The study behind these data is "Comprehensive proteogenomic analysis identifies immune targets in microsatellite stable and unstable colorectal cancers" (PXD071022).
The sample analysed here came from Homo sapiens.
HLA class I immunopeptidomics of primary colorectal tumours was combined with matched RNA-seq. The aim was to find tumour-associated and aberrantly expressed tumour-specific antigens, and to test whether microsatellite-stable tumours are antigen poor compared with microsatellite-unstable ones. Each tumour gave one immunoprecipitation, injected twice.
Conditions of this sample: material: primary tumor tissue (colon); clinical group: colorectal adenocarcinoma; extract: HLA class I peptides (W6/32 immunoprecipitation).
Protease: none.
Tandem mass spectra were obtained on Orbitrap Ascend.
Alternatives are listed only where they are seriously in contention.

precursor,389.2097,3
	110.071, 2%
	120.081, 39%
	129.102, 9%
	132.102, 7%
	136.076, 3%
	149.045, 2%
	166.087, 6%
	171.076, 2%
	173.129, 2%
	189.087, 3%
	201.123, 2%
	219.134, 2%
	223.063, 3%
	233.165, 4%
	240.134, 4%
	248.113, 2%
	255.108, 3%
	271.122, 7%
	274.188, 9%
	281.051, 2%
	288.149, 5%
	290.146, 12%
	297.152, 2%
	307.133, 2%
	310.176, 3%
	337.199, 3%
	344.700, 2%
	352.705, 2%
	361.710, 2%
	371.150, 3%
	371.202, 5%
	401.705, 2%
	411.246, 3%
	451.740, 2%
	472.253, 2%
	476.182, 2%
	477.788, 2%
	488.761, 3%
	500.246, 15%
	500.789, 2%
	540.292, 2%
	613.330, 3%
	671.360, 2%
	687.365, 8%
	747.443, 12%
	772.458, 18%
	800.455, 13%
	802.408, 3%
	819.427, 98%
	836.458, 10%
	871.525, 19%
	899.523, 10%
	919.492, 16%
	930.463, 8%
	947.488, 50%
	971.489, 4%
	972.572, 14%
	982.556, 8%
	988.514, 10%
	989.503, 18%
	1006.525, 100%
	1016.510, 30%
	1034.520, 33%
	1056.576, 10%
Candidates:
#1 MRIFRDQSL [secure, 99%]
Mods: none
Formula: C50H84N16O14S
Calculated monoisotopic mass: 1164.6074 Da
Precursor mass error: -0.1 ppm
Explained intensity: 59%
Cleavages seen: 5 of 8
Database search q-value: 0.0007
Source protein: Serine/threonine-protein kinase mTOR (MTOR, P42345)
Location: 956-964
Protein's organism: Homo sapiens
Identified fragments:
m/z 120.081: imm F
m/z 132.102: y1+
m/z 201.123: y2-H2O+
m/z 219.134: y2+
m/z 271.122: b2-NH3+
m/z 288.149: b2+
m/z 352.705: b5++
m/z 401.705: b6-NH3++
m/z 802.408: b6-NH3+
m/z 819.427: b6+
m/z 919.492: a7+
m/z 930.463: b7-NH3+
m/z 947.488: b7+
m/z 1006.525: a8+
m/z 1016.510: b8-H2O+
m/z 1034.520: b8+